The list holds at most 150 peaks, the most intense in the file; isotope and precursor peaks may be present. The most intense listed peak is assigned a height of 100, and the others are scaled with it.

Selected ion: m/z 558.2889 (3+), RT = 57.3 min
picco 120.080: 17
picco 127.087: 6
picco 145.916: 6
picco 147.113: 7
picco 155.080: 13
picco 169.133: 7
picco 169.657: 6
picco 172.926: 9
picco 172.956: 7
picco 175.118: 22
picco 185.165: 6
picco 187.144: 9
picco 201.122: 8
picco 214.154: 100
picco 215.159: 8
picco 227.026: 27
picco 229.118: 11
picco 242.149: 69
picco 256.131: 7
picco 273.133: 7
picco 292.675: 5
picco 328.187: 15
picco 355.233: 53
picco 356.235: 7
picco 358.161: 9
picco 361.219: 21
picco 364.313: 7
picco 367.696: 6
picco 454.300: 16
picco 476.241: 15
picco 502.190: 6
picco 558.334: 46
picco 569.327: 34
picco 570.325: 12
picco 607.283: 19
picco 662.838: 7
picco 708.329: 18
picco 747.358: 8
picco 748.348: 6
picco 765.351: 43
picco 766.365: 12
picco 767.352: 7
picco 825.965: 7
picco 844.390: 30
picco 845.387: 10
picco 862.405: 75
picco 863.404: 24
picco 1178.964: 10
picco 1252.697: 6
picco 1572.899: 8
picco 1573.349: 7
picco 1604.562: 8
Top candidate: [Carbamidomethyl]-AILVDLEPGTMDSVR (prob. 0.75)
Fragment annotation:
- internal PG-CO, 127.087
- internal PG, 155.080
- y1, 175.118
- internal DL-CO, 201.122
- a2, 214.154
- a2 M+1, 215.159
- internal DL, 229.118
- b2, 242.149
- internal LVD, 328.187
- b3, 355.233
- b3 M+1, 356.235
- internal DLE, 358.161
- y3, 361.219
- b4, 454.300
- y4, 476.241
- internal PGTMD, 502.190
- b5, 569.327
- y5, 607.283
- y6, 708.329
- y7, 765.351
- y8-H2O, 844.390
- y8-H2O M+1, 845.387
- y8, 862.405
- y8 M+1, 863.404

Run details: Species sampled: Homo sapiens. Sample details: strain: HepG2-NTCP-K7; material: cell extract; time: 5 min; extract: streptavidin bead pull-down, urea elution. Digestion: trypsin. Instrument: Orbitrap Exploris 480 (fragmentation by HCD).